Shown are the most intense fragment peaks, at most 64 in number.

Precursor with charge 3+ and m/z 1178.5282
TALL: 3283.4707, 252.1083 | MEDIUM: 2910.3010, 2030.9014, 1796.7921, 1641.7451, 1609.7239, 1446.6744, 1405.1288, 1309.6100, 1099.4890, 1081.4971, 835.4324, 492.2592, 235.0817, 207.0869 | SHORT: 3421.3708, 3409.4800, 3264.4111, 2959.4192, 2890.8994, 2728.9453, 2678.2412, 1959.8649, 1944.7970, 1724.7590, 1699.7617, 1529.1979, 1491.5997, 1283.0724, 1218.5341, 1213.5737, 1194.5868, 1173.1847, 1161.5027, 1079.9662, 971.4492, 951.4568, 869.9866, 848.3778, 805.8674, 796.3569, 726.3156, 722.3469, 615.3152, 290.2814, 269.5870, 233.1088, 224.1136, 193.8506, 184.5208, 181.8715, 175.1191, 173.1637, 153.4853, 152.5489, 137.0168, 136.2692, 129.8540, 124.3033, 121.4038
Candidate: HNPEFTMIELYEAYADYHDIMDLTESMVR
Estimated probability: 0.99
Mods: none
Molecular formula: C156H229N37O51S3
Monoisotopic mass: 3532.5625 Da
Precursor mass error: +0.1 ppm
Cleavages seen: 15 of 28
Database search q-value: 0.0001
Order not shown by the fragments: H1-N2, P3-T6, M7-E9, E12-A15, M21-D22, T24-E25, S26-V28
Fragment assignments: 252.1083 [b2], 1641.7451 [y27++], 835.4324 [y7], 235.0817 [b2-NH3], 1446.6744 [y12], 1309.6100 [y11], 1081.4971 [y9], 1099.4890 [b9], 492.2592 [y4], 1609.7239 [y13], 1724.7590 [y14], 1161.5027 [y19++], 722.3469 [y6], 224.1136 [a2], 3264.4111 [y27-H2O], 1194.5868 [y10], 1218.5341 [b20-NH3++], 726.3156 [b6], 1079.9662 [y18++], 796.3569 [y13-H2O++], 175.1191 [y1]

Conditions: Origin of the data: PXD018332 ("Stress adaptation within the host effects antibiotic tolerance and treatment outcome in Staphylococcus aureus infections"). Biological source: Staphylococcus aureus. Conditions of this sample: extract: insoluble protein fraction, trypsin digest. Cleaved with trypsin. Acquisition instrument: Q Exactive.